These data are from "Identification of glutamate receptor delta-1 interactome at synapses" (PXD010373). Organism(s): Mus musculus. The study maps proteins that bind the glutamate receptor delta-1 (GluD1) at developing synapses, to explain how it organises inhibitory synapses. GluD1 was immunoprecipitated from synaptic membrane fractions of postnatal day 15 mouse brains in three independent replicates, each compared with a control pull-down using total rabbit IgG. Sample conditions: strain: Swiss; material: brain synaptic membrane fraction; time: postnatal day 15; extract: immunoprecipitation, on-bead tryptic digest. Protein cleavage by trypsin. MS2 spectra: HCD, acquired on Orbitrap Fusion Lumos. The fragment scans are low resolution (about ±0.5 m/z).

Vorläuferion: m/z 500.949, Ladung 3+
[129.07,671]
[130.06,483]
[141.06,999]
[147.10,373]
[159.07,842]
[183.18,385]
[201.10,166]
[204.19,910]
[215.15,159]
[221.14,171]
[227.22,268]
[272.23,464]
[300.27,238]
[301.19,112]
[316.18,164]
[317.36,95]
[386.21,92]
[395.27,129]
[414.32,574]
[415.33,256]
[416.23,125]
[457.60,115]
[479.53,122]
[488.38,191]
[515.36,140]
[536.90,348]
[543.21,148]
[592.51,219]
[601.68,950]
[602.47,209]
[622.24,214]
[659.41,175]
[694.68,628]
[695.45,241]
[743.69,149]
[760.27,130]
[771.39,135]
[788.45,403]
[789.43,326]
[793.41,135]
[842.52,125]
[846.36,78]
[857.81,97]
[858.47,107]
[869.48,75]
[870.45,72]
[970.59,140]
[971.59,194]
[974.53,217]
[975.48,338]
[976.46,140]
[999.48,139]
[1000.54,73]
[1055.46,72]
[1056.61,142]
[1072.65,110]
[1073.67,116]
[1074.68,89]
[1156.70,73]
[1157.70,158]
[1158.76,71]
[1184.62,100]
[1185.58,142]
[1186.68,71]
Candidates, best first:
1. IWELNRFQPIGK, very strong
Mods: none
Theoretical neutral mass: 1499.8249 Da
Share of listed intensity explained: 40%
Protein match: Kinesin-like protein KIF21B (Kif21b, Q9QXL1)
Protein positions: 1439-1450
Observed mass: 1499.825 Da
Order taken from the database: L4-Q8
Peak assignments:
ion	m/z
y(1) +K	147.10
y(2) +G	204.19
y(4) +PI	414.32
y(9)	1072.65
y(9)^2	536.90
y(10)^2 +E	601.68
y(11)^2 +W	694.68
b(9)	1184.62
y(1)-18	129.07
a(2)	272.23
a(9)	1156.70
b(2) or y(3)-17	300.27
immonium W	159.07